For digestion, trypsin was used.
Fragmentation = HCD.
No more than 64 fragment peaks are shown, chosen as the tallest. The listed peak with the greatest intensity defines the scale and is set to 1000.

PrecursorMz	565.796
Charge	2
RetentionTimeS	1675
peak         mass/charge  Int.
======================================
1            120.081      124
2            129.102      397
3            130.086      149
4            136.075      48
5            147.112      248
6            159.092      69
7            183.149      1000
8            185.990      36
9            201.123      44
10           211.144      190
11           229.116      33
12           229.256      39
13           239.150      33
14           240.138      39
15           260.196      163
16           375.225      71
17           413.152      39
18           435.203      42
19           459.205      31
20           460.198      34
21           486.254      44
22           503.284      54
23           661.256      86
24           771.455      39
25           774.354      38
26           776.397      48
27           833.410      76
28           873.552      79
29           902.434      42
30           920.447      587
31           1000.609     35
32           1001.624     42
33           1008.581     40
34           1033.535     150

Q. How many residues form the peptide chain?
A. It contains 10 residues.

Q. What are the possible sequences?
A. PISGSWQDLK - 0.99

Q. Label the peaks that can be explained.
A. y1 at 147.112 | y2 at 260.196 | y3 at 375.225 | y4 at 503.284 | y6 at 776.397 | y7 at 833.410 | y8 at 920.447 | y9 at 1033.535 | b2 at 211.144 | y1-H2O at 129.102 | y1-NH3 at 130.086 | y4-NH3 at 486.254 | y8-H2O at 902.434 | a2 at 183.149 | internal IS at 201.123 | internal DL at 229.116 | imm. W at 159.092

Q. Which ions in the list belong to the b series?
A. b2.